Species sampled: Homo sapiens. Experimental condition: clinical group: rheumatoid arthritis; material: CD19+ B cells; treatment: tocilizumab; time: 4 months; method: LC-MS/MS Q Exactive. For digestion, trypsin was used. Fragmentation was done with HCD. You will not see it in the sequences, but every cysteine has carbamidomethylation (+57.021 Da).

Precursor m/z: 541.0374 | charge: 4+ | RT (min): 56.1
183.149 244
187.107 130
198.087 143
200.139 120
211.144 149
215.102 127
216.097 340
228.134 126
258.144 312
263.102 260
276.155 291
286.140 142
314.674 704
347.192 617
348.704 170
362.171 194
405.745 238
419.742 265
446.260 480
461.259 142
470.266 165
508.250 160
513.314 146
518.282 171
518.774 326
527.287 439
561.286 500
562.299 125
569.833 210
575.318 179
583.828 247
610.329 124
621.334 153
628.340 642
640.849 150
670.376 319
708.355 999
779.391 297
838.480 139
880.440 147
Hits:
- LRKDDPLTNLNTAFDVAEK as its M+1 isotope [highly likely]
Modifications: none | Elemental formula: C94H154N26O32 | Calculated mass: 2159.1222 Da | Intensity explained: 86% | Cleavages seen: 13 of 18 | Protein: Alpha-actinin-1 (ACTN1, P12814) | Residues: 196-214 | Species: Homo sapiens | Order not shown by the fragments: L1-D4, P6-L7, E18-K19
Labelled peaks: internal-PL-CO = 183.149, internal-DV-CO = 187.107, internal-TN-H2O = 198.087, internal-NL-CO = 200.139, internal-PL = 211.144, internal-DV = 215.102, internal-TN = 216.097, internal-NL = 228.134, y2-H2O = 258.144, internal-FD = 263.102, y2 = 276.155, internal-DVA = 286.140, b5^2 = 314.674, y3 = 347.192, internal-FDV = 362.171, b7^2 = 419.742, y4 = 446.260, b8^2 = 470.266, b4 = 513.314, b9-H2O^2 = 518.282, b9-NH3^2 = 518.774, b9^2 = 527.287, y5 = 561.286, b10-NH3^2 = 575.318, b10^2 = 583.828, b5-H2O = 610.329, b5 = 628.340, b11^2 = 640.849, y6 = 708.355, y7 = 779.391, b7 = 838.480, y8 = 880.440